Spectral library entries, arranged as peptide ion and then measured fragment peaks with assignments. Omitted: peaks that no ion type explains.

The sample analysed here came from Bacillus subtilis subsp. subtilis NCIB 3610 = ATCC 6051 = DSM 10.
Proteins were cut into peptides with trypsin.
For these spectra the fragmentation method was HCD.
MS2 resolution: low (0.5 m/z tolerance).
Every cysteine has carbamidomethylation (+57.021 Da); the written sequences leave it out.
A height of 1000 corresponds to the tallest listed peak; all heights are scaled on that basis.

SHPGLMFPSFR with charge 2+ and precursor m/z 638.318
207.08 (90) [b2-H2O]
225.06 (847) [b2]
379.17 (99) [b4]
489.18 (127) [y4-NH3]
492.12 (92) [b5]
506.24 (149) [y4]
507.36 (67) [y4 13C]
526.46 (116) [y9 2+]
653.20 (129) [y5]
784.30 (123) [y6]
954.34 (116) [b9 or y8]
1051.54 (1000) [y9]
1052.58 (433) [y9 13C]
Chance of being right: 99%

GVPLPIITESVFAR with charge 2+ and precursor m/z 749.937
226.09 (40) [a3]
246.14 (39) [y2]
254.11 (282) [b3]
367.19 (55) [b4]
393.20 (63) [y3]
492.15 (48) [y4]
549.33 (74) [a6]
566.92 (752) [y10 2+]
579.19 (113) [y5]
708.27 (115) [y6]
809.33 (357) [y7]
810.35 (69) [y7 13C]
922.43 (322) [y8]
923.42 (113) [y8 13C]
1035.54 (90) [y9]
1132.59 (1000) [y10]
1133.60 (394) [y10 13C]
Chance of being right: 99%